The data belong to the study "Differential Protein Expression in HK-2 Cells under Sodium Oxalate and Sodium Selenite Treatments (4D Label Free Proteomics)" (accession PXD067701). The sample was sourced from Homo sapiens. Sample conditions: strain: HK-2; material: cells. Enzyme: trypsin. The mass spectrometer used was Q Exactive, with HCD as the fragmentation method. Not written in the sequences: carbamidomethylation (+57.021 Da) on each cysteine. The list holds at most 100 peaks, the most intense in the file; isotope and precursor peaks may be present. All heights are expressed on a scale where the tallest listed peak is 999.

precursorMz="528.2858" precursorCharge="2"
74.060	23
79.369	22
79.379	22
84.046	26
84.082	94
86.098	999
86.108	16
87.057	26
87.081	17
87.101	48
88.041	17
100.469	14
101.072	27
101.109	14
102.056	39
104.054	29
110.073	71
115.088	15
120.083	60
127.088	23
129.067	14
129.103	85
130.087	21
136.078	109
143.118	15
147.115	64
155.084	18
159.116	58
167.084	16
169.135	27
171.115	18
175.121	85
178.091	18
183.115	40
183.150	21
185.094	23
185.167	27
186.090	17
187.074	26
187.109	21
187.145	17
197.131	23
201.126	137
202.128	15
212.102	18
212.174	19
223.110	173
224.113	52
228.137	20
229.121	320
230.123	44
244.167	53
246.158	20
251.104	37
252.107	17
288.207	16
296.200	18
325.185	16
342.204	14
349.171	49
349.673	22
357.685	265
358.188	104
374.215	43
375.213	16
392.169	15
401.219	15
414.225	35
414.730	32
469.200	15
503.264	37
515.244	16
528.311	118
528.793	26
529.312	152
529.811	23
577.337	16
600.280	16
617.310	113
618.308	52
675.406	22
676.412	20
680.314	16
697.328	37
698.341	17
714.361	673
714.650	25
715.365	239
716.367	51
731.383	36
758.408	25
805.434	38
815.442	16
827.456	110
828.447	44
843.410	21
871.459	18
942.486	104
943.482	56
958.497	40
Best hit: IDLPNEQAR (99%)
Modified residues: none
Chemical formula: C44H74N14O16
Precursor mass error: +15.5 ppm
Bonds covered: 8 of 8
Protein's organism: Homo sapiens
Stretches of unproven order: none
Peaks accounted for:
ion	m/z
imm(E-H2O)	84.046
imm(L/I)	86.098
imm(N)	87.057
imm(D)	88.041
imm(Q)	101.072
imm(E)	102.056
y1+	175.121
a2+	201.126
a2+ isotope	202.128
b2+	229.121
b2+ isotope	230.123
y2+	246.158
b3+	342.204
y6-NH3++	349.171
y6-NH3++ isotope	349.673
y6++	357.685
y6++ isotope	358.188
y3+	374.215
y7++	414.225
y7++ isotope	414.730
y4+	503.264
y5-NH3+	600.280
y5+	617.310
y5+ isotope	618.308
y6-NH3+	697.328
y6+	714.361
y6+ isotope	715.365
y6+ 2nd isotope	716.367
y7+	827.456
y8+	942.486
y8+ isotope	943.482